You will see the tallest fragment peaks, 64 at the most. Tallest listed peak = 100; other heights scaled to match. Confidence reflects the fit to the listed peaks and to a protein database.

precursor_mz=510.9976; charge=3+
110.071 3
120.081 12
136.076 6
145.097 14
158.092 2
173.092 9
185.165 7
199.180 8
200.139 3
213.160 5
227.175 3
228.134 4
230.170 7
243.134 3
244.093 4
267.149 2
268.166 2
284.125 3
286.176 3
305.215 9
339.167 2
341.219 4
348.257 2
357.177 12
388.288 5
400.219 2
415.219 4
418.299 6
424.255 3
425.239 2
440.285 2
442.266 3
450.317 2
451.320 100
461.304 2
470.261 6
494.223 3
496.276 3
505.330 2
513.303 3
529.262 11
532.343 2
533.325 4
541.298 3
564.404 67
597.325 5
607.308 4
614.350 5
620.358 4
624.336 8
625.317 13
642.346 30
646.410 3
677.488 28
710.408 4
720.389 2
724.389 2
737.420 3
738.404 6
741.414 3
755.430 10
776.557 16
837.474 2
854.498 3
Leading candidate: TALENLIVLLK(tmtpro)
ID confidence: firm
Mods: a TMTpro tag on K11 | Monoisotopic mass: 1529.9717 Da | Mass error: -0.5 ppm | Explained intensity: 79% | Bond coverage: 9 of 10 | Protein's organism: Rattus norvegicus | Order taken from the database: T1-A2
Peak labels:
mz,ion
451.320,y1
564.404,y2
677.488,y3
776.557,y4
173.092,b2
286.176,b3
415.219,b4
529.262,b5
642.346,b6
755.430,b7
854.498,b8
268.166,b3-H2O
624.336,b6-H2O
625.317,b6-NH3
737.420,b7-H2O
738.404,b7-NH3
837.474,b8-NH3
145.097,a2
614.350,a6
185.165,IV-CO internal
199.180,LI-CO internal
200.139,NL-CO internal
213.160,IV internal
227.175,LI internal
228.134,NL internal
243.134,LE internal
244.093,EN internal
339.167,LEN-H2O internal
341.219,NLI internal
357.177,LEN internal
440.285,NLIV internal
470.261,LENL internal
305.215,whole tag

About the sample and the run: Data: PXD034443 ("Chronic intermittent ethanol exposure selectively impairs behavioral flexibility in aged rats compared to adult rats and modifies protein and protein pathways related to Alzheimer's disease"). In terms of species, the sample is from Rattus norvegicus. Sample details: material: hippocampus; time: young adult (8 weeks old at start); tmt mix: ethanol gavage and water gavage rats; fraction: 13. Digestion enzyme: trypsin. MS/MS acquired on Q Exactive HF.